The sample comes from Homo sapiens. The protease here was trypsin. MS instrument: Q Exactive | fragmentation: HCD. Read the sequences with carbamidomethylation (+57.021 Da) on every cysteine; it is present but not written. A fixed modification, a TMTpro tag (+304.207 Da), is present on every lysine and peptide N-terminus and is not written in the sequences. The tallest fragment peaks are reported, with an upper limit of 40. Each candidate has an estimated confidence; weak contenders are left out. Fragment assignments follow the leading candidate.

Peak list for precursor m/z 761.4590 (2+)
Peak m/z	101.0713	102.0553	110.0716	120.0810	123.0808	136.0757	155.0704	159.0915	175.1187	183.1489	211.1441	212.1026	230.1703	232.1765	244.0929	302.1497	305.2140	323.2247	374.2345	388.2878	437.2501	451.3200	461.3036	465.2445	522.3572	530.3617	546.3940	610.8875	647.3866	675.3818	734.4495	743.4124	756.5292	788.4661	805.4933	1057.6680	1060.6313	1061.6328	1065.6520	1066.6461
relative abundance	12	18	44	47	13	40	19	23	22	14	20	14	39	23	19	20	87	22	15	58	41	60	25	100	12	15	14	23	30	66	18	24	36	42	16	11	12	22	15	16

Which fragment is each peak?
302.1497 y2 +PW, 734.4495 y3 +K, 1057.6680 y6 +PLL, 465.2445 b1 +C, 675.3818 b3 +PL, 788.4661 b4 +L, 610.8875 b5^2+ +K, 437.2501 a1, 647.3866 a3, 756.5292 int(PLLK), 159.0915 imm. W, 305.2140 intact tag

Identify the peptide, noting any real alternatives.
CPLLKPW
Confidence: 0.85

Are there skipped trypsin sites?
None.

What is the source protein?
Fructose-bisphosphate aldolase A (ALDOA, P04075), residues 290 to 296.